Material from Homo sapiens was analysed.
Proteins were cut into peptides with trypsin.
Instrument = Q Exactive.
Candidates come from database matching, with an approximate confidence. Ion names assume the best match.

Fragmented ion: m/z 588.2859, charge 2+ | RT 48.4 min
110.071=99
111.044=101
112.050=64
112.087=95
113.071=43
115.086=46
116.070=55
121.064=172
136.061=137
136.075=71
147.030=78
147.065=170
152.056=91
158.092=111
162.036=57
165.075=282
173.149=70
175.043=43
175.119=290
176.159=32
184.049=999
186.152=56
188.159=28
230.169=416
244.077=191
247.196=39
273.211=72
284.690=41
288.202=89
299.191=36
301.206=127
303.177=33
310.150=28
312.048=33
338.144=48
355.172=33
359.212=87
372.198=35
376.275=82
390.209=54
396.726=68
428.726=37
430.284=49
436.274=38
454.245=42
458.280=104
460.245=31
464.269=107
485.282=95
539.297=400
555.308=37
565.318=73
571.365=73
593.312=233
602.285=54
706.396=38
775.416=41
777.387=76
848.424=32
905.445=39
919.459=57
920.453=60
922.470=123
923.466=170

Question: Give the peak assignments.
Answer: 112.087 imm R-17, 136.075 imm Y, 158.092 y1-17, 175.119 y1, 230.169 tag ion, 273.211 a1, 301.206 b1, 303.177 y2, 372.198 y3-98, 436.274 a2, 464.269 b2, 485.282 y4-98, 539.297 precursor-98^2, 565.318 a3, 593.312 b3, 706.396 b4, 775.416 b5-98, 777.387 y6-98

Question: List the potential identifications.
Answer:
#1 (+229.16)-AYELS(+79.97)QR (almost certain, 99%)

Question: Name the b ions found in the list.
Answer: b1, b2, b3 and b4.

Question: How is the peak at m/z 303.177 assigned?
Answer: At m/z 303.177 the ion is y2, which denotes the last 2 residues (QR), charge 1+.

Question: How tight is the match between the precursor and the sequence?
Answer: The deviation from the calculated m/z of 588.2866 is -1.2 ppm.

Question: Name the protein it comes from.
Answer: Probable helicase senataxin (SETX, Q7Z333), residues 1296 to 1302.